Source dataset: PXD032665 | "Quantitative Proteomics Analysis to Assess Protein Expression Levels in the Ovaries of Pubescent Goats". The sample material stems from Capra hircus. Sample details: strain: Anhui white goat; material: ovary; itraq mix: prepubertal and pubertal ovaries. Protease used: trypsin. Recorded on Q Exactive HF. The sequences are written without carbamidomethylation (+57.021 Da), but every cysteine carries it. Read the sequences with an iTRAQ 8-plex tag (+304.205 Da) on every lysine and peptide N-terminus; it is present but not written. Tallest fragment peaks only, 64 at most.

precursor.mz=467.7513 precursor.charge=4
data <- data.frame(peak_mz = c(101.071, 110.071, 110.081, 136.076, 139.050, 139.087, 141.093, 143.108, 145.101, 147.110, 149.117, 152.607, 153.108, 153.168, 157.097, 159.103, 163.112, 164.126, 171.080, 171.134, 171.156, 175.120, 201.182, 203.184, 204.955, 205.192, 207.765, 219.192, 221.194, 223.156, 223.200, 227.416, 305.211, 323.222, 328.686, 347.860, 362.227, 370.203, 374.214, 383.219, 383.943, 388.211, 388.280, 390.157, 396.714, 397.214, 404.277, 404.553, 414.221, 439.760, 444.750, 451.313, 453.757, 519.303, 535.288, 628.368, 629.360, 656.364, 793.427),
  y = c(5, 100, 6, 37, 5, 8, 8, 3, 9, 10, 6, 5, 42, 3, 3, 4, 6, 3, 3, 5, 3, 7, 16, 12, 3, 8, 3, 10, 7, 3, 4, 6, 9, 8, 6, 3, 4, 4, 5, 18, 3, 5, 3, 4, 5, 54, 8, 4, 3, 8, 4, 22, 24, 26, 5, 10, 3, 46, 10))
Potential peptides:
- VDHHIYM(+15.99)SNK: 99%
PTMs: oxidation on M7
Matched intensity: 56%
Cleavages seen: 7 of 9
Observed mass: 1866.976 Da
Residues the ladder does not order: M7-N9
Fragment assignments: {"y1+": 451.313, "b1+": 404.277, "b2+": 519.303, "b3+": 656.364, "b3++": 328.686, "b4+": 793.427, "b4++": 397.214, "b5++": 453.757, "b6++": 535.288, "b4-H2O++": 388.211, "b5-H2O++": 444.750, "a3+": 628.368, "imm. H": 110.071, "imm. Y": 136.076, "tag ion": 305.211}